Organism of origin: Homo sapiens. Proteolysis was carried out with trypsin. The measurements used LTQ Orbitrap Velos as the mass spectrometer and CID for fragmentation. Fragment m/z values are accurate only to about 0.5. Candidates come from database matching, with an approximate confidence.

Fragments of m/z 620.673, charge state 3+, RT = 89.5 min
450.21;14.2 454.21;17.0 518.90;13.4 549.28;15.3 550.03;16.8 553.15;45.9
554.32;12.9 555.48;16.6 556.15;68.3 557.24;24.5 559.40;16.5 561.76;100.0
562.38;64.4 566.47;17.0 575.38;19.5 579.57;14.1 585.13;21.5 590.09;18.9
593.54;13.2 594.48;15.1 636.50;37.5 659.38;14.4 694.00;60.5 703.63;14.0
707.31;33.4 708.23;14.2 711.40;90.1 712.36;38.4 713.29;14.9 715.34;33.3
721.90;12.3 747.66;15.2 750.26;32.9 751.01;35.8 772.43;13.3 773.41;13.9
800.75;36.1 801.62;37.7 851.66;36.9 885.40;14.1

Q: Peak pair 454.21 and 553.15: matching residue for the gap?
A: The gap is 98.94, which matches valine (V), residue mass 99.07.

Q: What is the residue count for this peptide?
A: 18 amino acid residues.

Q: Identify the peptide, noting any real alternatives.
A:
* ASTTLDIK[Label:2H(4)]DSISAVSSEK[Label:2H(4)] 99%

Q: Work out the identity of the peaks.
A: 454.21 y4; 518.90 b10^2; 553.15 y5; 554.32 y5 M+1; 566.47 b11-18^2; 575.38 b11^2; 636.50 y12^2; 694.00 y13^2; 711.40 y7; 712.36 y7 M+1; 747.66 b15^2; 750.26 y14^2; 800.75 y15^2; 851.66 y16^2

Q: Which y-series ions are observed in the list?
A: y4, y5, y7, y12, y13, y14, y15 and y16.

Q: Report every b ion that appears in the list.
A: b10, b11 and b15.